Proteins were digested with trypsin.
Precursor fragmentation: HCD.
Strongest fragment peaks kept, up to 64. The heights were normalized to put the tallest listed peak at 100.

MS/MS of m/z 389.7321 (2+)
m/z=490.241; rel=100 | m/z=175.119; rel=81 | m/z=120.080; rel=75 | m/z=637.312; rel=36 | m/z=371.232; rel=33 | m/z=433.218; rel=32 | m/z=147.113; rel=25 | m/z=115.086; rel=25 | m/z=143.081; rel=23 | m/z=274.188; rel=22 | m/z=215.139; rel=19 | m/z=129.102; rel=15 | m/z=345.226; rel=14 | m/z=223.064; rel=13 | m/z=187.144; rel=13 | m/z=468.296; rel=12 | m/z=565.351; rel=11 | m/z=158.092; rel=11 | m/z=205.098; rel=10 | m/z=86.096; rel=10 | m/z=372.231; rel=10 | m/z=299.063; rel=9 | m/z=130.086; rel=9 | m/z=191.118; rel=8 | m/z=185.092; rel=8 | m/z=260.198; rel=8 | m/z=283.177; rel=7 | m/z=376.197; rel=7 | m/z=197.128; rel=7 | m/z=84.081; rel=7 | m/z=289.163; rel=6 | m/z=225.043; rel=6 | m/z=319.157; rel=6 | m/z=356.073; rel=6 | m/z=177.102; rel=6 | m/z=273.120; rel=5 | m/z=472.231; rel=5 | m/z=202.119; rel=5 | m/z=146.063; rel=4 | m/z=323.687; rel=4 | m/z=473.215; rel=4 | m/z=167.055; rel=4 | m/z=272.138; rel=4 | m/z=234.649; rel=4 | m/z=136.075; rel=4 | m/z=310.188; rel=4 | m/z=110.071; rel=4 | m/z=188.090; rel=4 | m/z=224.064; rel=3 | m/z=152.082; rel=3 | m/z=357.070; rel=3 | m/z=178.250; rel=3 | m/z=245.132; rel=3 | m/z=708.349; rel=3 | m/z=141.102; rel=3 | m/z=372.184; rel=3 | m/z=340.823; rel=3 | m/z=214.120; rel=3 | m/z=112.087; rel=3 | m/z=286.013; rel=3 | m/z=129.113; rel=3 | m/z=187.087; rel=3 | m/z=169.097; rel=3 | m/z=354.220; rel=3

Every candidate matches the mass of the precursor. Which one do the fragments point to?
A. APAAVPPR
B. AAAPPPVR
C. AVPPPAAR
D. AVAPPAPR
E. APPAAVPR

B

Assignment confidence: almost certain, 98%
Peak assignments:
175.119,y(1)
115.086,a(2)
143.081,b(2)
274.188,y(2)
468.296,y(4)
565.351,y(5)
158.092,y(1)-NH3
283.177,y(5)++
234.649,y(4)++
214.120,b(3)
112.087,R-NH3 immonium
129.113,R immonium
354.220,y(7)++
Probable second peptide in the scan: AAFGGSGGR/2 at m/z 390.19, with y(3) 289.163, y(4) 376.197, y(5) 433.218, y(6) 490.241, y(7) 637.312, y(8) 708.349